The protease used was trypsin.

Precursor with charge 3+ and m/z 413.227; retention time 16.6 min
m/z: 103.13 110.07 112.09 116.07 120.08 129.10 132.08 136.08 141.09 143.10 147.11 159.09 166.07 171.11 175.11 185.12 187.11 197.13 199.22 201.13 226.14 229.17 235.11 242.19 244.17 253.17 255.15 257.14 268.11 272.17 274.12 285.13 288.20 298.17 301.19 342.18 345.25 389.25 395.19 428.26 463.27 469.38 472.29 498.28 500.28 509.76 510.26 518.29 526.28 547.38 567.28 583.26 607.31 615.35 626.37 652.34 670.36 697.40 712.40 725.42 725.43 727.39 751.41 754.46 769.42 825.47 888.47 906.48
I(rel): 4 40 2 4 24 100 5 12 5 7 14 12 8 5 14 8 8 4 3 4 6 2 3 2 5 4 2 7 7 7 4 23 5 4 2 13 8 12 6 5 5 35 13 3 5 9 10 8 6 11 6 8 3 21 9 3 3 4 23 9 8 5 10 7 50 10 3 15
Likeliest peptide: AIFHGPPETLR (confidence 0.99)
Calculated monoisotopic mass: 1236.6615 Da
Backbone bonds with an ion: 7 of 10
Ion assignments: immonium H (110.07), immonium R-NH3 (112.09), immonium F (120.08), y2 (288.20), y3 (389.25), a5 (498.28), y4-H2O (500.28), y4 (518.29), b5 (526.28), y5 (615.35), y6 (712.40), y7-H2O (751.41), y7 (769.42), y8-H2O (888.47), y8 (906.48)